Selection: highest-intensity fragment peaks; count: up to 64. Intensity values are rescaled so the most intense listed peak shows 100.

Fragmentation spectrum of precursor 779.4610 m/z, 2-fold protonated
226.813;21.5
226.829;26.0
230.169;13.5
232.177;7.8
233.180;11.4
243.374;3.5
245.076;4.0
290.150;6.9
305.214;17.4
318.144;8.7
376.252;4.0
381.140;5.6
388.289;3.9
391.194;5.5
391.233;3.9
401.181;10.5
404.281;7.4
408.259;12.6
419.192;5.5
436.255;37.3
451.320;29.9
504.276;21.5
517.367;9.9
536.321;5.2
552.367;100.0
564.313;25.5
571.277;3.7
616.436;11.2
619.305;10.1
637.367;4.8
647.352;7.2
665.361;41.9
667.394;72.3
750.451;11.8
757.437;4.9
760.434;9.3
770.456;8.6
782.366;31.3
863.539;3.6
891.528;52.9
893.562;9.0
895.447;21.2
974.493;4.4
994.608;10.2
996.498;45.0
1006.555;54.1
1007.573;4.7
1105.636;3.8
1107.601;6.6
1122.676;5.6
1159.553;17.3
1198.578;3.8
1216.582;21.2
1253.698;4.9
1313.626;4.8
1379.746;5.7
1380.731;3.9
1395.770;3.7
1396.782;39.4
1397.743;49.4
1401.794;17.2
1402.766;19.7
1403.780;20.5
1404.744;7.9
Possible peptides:
1. (+304.21)-MQTIIN(+0.98)TK(+304.21)	firm
Modified residues: a TMTpro tag on the N-terminus, deamidation on N6 and a TMTpro tag on K8; Elemental formula: C56[13C]14H122N12[15N]4O20S; Monoisotopic mass: 1556.9093 Da; Matched intensity: 49%; Bonds covered: 6 of 7; Protein match: Alkyl hydroperoxide reductase C (ahpC, Q6MK92); Protein's organism: Bdellovibrio bacteriovorus; Neutral mass: 1556.907 Da; Order not fixed by the main ion series: none
Fragment matches:
mz,ion
451.320,y1
552.367,y2
667.394,y3
893.562,y5
994.608,y6
1122.676,y7
436.255,b1
564.313,b2
665.361,b3
891.528,b5
1006.555,b6
1107.601,b7
1105.636,y7-NH3
647.352,b3-H2O
760.434,b4-H2O
408.259,a1
536.321,a2
637.367,a3
863.539,a5
770.456,p-H2O++
305.214,whole tag

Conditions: Enzyme: trypsin. The mass spectrometer used for acquisition was Orbitrap Fusion Lumos.